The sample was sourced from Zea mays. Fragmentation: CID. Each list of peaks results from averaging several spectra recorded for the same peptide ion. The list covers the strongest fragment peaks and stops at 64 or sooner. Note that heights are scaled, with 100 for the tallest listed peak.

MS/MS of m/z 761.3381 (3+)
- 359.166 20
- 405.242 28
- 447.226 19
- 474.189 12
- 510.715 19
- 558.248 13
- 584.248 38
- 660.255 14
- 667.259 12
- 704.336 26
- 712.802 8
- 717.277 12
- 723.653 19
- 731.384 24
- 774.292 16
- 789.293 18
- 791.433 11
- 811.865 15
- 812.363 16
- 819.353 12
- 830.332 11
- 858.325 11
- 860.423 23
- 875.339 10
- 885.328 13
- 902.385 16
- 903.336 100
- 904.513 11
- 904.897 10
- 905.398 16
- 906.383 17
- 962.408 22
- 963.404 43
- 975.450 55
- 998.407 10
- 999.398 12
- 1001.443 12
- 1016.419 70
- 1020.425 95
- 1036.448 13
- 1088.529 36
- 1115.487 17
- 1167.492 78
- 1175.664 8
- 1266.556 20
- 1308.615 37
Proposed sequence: NPFDGEGGEIVFGGSDEQHYK [75%] / PNFDGEGGEIVFGGSDEQHYK [25%]
The order of two neighbouring residues is in doubt.
Explained peaks (top candidate):
359.166  b3
447.226  y3
474.189  b4
510.715  y9²⁺
584.248  y10²⁺
660.255  b6
717.277  b7
774.292  b8
811.865  y15²⁺
812.363  y15²⁺ M+1
819.353  y6
875.339  a9
885.328  b9-H2O
903.336  b9
904.897  y17²⁺
905.398  y17²⁺ M+1
906.383  y7
962.408  y18²⁺
963.404  y8
998.407  b10-H2O
999.398  b10-NH3
1016.419  b10
1020.425  y9
1115.487  b11
1167.492  y10
1266.556  y11